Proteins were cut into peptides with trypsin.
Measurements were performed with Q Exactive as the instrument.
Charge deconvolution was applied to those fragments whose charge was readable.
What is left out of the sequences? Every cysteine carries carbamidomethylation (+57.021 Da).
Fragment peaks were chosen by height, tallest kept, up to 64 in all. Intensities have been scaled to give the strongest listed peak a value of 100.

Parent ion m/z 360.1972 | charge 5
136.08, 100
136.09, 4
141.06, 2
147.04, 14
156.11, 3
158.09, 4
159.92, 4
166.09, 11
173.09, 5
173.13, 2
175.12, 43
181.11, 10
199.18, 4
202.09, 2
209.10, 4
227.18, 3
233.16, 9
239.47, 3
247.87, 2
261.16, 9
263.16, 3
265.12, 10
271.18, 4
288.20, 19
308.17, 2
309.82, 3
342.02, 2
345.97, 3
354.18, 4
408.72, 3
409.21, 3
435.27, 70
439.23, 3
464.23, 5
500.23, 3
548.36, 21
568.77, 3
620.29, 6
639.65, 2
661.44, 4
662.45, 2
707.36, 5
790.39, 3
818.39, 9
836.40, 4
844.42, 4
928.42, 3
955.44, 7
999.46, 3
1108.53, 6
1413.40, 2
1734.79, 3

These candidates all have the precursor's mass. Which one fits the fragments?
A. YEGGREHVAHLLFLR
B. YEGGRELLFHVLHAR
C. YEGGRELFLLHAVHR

A

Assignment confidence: very strong
Annotation: 136.08 [immonium Y], 158.09 [y1-17], 175.12 [y1], 181.11 [int AH-28], 199.18 [int LL-28], 209.10 [int AH], 227.18 [int LL], 233.16 [int LF-28], 261.16 [int LF], 265.12 [a2], 271.18 [y2-17], 288.20 [y2], 308.17 [int HVA], 435.27 [y3], 500.23 [b9^2+], 548.36 [y4], 568.77 [b10^2+], 661.44 [y5], 928.42 [b8], 999.46 [b9]